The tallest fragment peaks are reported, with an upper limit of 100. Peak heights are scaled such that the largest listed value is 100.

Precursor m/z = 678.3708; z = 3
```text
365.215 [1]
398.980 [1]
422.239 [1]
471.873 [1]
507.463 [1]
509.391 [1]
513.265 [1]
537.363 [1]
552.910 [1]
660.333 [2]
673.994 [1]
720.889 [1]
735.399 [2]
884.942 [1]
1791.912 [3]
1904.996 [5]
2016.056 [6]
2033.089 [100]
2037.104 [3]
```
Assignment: KLEDALLSGDKQAAEVAFK (0.90)
Elemental formula: C90H149N23O30
Calculated mass: 2032.0841 Da
Precursor mass error: +3.2 ppm
Share of listed intensity explained: 84%
Protein: Small ribosomal subunit protein bS20 (rpsT, Q57A81)
Location: 34-52
Species: Brucella abortus
Neutral mass: 2032.091 Da
Order not fixed by the main ion series: E3-Q12, E15-V16, A17-K19
Peak labels: 365.215 [y3] | 735.399 [y7] | 1791.912 [y17] | 1904.996 [y18] | 720.889 [b14^2] | 513.265 [b10-17^2] | 2033.089 [precursor]

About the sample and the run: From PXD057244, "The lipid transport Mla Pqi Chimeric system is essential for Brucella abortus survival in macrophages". Source species: Brucella abortus. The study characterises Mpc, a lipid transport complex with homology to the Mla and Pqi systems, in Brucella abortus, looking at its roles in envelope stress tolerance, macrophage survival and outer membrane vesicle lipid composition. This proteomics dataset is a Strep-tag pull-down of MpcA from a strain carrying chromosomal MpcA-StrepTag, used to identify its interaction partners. Conditions of this sample: material: cell lysate; extract: Strep-tag affinity pull-down of MpcA (MagStrep XT beads). Proteins were digested with trypsin. Run on timsTOF Pro.